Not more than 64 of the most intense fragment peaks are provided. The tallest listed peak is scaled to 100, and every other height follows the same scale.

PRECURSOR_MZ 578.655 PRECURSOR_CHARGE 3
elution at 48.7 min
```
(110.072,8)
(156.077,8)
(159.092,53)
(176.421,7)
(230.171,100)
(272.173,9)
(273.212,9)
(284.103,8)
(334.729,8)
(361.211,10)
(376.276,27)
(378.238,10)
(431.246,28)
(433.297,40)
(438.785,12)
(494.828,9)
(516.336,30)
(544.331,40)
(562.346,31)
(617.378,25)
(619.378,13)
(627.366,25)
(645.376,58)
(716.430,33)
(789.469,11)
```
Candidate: [+229.1629]-GSGLTWNNLEGK[+229.1629] (99%)
Formula: C71[13C]8H126N18[15N]2O23
Calculated monoisotopic mass: 1732.9514 Da
Bonds covered: 7 of 11
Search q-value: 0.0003
Precursor neutral mass: 1732.943 Da
Fragment matches: 376.276 y(1) | 433.297 y(2) | 562.346 y(3) | 789.469 y(5) | 431.246 b(3) | 544.331 b(4) | 645.376 b(5) | 627.366 b(5)-H2O | 516.336 a(4) | 159.092 imm(W) | 230.171 cleaved tag

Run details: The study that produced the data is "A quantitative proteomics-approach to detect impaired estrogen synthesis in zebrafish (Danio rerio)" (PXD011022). Sampled organism(s): Danio rerio. Conditions of this sample: material: liver; time: 21 days exposure. Digestion: trypsin. Spectra from Q Exactive.